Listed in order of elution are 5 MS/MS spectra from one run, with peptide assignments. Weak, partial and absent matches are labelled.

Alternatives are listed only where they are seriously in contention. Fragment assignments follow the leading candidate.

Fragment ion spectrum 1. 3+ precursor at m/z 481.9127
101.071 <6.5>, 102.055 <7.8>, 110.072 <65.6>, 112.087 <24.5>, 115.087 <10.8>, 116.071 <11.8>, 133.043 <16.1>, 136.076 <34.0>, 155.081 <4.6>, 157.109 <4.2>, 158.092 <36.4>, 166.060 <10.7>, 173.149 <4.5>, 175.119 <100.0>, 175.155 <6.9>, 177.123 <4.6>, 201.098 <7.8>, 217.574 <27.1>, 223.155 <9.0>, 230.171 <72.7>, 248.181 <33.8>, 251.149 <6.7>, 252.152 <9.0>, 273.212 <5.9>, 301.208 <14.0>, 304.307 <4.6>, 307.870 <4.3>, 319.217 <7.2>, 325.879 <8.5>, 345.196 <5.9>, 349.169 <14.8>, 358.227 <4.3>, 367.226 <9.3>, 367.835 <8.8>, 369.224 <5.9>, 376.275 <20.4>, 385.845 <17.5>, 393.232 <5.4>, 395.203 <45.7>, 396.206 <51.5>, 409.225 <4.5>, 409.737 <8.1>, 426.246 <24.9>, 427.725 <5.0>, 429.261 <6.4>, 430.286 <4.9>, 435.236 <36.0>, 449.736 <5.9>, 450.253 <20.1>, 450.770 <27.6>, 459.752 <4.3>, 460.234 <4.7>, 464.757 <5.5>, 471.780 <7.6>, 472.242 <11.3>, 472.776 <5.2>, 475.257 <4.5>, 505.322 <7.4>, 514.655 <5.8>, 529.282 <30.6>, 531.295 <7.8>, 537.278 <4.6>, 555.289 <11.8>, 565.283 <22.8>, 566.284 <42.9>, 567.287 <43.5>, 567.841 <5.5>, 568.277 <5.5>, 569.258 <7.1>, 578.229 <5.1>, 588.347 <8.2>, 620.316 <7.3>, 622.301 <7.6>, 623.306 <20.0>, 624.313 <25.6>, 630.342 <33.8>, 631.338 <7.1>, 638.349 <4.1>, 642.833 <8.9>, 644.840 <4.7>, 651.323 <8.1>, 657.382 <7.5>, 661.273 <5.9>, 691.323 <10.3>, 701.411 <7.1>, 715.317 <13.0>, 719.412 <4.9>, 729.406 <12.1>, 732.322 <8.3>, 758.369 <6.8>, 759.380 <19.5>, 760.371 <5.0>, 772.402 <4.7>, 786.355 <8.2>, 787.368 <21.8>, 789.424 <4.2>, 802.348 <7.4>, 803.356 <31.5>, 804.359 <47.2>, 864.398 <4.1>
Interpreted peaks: 101.071 -> Q immonium, 102.055 -> E immonium, 112.087 -> R-NH3 immonium, 133.043 -> C(cam) immonium, 157.109 -> y1-H2O, 158.092 -> y1-NH3, 175.119 -> y1, 230.171 -> tag ion, 358.227 -> b1, 369.224 -> y3, 409.225 -> y4-NH3, 426.246 -> y4, 429.261 -> b2, 537.278 -> y5-H2O, 555.289 -> y5, 630.342 -> b5, 701.411 -> a6, 715.317 -> y6, 729.406 -> b6
Peptide candidates:
* [TMT6plex]-QASGGVC[Carbamidomethyl]EGPPR: 0.99
Backbone bonds with an ion: 8 of 11
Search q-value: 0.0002

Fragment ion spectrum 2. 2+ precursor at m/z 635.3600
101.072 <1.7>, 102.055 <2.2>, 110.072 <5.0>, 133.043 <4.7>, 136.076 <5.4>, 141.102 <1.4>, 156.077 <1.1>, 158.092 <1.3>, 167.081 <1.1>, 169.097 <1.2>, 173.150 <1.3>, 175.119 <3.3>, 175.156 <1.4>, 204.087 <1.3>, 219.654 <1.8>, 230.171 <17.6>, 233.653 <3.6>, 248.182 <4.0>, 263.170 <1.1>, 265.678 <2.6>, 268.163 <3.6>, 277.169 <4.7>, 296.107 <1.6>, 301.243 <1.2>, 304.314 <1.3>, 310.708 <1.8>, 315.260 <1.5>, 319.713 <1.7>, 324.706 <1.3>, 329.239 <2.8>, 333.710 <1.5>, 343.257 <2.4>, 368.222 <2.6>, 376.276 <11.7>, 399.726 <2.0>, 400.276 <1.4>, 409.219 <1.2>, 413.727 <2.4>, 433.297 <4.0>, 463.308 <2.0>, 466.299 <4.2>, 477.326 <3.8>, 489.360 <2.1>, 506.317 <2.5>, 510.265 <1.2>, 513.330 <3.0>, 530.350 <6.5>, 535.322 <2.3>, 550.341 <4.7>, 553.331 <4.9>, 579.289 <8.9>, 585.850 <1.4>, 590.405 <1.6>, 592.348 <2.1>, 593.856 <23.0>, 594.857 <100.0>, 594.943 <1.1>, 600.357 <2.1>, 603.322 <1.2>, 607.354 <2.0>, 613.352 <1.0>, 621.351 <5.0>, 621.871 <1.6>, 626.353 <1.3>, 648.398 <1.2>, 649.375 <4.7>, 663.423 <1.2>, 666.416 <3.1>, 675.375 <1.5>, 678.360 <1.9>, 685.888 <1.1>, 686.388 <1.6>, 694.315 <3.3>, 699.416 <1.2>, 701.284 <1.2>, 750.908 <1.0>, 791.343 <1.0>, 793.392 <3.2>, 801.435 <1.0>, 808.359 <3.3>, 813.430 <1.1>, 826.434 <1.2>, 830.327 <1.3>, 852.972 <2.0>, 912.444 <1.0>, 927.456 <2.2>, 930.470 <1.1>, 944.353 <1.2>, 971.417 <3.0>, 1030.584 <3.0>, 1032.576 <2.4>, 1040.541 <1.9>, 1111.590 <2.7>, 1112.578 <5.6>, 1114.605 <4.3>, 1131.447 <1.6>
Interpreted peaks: 136.076 -> Y immonium, 230.171 -> tag ion, 376.276 -> y1, 400.276 -> b2, 477.326 -> y2, 592.348 -> y3, 626.353 -> p-H2O^2+, 678.360 -> b4, 793.392 -> b5
Peptide candidates:
* [TMT6plex]-GLYDDTK[TMT6plex]: 0.55
* something else: 0.45

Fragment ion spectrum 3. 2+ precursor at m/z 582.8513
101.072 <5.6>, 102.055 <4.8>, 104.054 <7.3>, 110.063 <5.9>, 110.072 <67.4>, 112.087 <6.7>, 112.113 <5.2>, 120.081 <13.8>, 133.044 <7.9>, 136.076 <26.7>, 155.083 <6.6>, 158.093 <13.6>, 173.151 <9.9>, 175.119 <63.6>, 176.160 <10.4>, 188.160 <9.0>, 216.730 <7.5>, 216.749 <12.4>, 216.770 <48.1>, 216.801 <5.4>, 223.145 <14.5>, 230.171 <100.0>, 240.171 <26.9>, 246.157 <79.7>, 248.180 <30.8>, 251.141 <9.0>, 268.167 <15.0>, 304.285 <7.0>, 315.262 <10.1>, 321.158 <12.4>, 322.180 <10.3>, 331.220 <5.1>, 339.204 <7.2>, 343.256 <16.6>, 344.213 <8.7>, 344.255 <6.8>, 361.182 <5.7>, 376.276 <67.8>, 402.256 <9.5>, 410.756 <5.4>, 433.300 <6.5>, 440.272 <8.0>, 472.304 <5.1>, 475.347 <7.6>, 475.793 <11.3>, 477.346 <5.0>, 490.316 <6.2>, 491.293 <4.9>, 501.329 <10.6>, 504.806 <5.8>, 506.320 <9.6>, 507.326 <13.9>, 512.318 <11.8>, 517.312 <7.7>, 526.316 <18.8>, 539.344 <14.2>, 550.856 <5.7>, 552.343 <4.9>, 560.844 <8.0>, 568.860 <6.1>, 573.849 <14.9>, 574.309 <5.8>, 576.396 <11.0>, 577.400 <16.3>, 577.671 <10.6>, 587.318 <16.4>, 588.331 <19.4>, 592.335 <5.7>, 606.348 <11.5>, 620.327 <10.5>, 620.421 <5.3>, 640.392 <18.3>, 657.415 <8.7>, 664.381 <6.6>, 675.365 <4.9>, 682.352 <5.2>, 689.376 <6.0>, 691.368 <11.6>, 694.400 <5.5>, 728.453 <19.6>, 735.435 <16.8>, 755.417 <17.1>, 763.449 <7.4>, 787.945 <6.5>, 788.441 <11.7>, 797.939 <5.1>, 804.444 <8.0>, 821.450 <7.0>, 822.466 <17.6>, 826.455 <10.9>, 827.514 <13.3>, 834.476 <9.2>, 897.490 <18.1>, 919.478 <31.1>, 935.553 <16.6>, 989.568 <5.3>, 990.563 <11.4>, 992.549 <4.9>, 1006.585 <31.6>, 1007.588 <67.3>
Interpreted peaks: 112.087 -> R-NH3 immonium, 136.076 -> Y immonium, 158.093 -> y1-NH3, 175.119 -> y1, 230.171 -> tag ion, 321.158 -> y2-NH3, 331.220 -> b1, 402.256 -> b2, 501.329 -> b3, 573.849 -> p-H2O^2+, 657.415 -> b5, 664.381 -> y6, 728.453 -> b6, 763.449 -> y7, 827.514 -> b7, 834.476 -> y8
Peptide candidates:
* [TMT6plex]-TAVVGAVYR: 0.99
Backbone bonds with an ion: 7 of 8
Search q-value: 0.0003

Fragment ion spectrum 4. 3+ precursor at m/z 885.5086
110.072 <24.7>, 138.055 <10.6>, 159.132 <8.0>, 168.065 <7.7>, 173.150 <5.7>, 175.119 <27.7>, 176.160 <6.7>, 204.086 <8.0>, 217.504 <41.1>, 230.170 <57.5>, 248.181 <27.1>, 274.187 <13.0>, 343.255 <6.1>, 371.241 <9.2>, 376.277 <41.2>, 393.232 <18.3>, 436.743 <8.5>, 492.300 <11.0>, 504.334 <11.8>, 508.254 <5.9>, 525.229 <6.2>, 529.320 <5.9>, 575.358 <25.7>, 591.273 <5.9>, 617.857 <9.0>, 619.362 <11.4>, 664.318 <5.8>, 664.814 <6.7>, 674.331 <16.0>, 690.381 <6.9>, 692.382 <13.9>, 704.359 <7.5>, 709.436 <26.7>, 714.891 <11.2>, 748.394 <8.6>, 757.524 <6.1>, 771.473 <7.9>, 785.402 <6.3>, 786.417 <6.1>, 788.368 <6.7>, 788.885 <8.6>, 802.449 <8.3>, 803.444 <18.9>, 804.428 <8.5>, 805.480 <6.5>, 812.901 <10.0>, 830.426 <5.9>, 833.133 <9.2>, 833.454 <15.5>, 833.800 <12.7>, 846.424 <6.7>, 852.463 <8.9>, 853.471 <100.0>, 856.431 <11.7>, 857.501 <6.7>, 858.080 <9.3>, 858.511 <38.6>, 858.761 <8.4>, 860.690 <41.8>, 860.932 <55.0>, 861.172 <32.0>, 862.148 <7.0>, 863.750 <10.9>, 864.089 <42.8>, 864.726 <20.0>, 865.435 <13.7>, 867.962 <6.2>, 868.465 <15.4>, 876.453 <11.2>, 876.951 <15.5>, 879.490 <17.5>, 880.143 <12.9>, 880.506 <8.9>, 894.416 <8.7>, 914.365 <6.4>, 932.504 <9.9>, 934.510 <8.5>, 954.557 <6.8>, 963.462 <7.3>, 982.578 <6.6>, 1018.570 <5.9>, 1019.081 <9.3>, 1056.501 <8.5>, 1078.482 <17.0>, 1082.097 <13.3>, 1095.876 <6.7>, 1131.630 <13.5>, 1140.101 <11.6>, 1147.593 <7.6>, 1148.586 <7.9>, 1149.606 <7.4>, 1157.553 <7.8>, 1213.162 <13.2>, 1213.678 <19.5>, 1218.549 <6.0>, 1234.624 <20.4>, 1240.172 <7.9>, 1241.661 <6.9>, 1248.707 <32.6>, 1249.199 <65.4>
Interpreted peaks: 230.170 -> tag ion, 376.277 -> y1, 393.232 -> b1, 492.300 -> b2, 617.857 -> y6^2+, 619.362 -> y3, 692.382 -> b4, 748.394 -> y4, 805.480 -> b5, 879.490 -> p-H2O^3+, 934.510 -> b6, 1018.570 -> b11^2+, 1082.097 -> y12^2+, 1131.630 -> y13^2+, 1140.101 -> b13^2+
Peptide candidates:
* [TMT6plex]-YVAEIEK[TMT6plex]EK[TMT6plex]EENEK[TMT6plex]: 0.90
Backbone bonds with an ion: 9 of 13
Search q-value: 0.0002

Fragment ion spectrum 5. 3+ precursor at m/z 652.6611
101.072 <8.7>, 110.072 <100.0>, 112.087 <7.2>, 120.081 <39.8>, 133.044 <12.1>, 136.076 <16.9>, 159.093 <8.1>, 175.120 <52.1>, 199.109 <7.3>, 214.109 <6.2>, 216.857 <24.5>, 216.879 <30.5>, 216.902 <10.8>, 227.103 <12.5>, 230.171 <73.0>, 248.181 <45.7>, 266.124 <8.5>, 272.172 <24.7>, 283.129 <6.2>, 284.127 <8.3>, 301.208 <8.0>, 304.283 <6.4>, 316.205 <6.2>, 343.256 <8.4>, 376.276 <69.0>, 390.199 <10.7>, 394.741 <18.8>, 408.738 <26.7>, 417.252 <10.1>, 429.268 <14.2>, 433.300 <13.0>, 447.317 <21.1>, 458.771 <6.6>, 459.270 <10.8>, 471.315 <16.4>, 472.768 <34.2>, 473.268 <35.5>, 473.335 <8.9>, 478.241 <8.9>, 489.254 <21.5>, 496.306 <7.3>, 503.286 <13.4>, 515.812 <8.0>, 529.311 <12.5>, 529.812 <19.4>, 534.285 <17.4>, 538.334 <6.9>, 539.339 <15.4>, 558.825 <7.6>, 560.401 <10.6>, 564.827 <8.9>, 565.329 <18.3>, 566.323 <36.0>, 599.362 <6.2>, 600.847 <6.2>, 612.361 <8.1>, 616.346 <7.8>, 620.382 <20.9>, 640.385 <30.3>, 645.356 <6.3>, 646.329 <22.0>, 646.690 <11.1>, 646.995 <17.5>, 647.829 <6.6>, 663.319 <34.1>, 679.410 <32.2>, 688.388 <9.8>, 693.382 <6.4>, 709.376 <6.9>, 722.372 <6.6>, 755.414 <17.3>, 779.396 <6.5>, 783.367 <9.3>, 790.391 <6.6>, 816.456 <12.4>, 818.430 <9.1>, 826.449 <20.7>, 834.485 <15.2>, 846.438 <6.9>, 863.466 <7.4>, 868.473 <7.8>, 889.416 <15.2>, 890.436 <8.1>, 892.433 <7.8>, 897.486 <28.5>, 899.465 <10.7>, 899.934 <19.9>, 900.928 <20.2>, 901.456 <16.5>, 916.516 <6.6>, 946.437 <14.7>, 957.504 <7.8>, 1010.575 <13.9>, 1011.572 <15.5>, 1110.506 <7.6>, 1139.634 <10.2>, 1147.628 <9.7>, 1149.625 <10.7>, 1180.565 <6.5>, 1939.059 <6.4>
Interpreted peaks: 112.087 -> R-NH3 immonium, 120.081 -> F immonium, 133.044 -> C(cam) immonium, 175.120 -> y1, 230.171 -> tag ion, 390.199 -> b1, 503.286 -> b2, 534.285 -> y10^2+, 646.329 -> y6-NH3, 663.319 -> b3, 846.438 -> y8-NH3, 863.466 -> y8, 889.416 -> b5, 946.437 -> b6
Peptide candidates:
* [TMT6plex]-C[Carbamidomethyl]LC[Carbamidomethyl]PEGFSLSSTGRR: 0.99
Backbone bonds with an ion: 7 of 14
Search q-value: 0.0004
Another precursor seems to contribute: [TMT6plex]-AQHLHQLAADTYK[TMT6plex], 3+, precursor 652.04. Ions: 376.276 -> y1, 429.268 -> b2, 539.339 -> y2, 566.323 -> b3, 640.385 -> y3, 679.410 -> b4, 755.414 -> y4, 826.449 -> y5, 897.486 -> y6, 1010.575 -> y7

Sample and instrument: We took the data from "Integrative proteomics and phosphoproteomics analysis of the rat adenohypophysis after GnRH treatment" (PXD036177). The sample originates from Rattus norvegicus. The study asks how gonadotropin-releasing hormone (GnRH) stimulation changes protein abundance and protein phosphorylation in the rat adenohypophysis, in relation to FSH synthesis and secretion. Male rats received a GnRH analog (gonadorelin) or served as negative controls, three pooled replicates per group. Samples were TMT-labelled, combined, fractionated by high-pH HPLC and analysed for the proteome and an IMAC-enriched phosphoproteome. Recorded for this sample: material: adenohypophysis; multiplexed conditions: negative control and GnRH (gonadorelin) treated. Enzyme: trypsin. MS2 spectra: HCD, acquired on Q Exactive HF.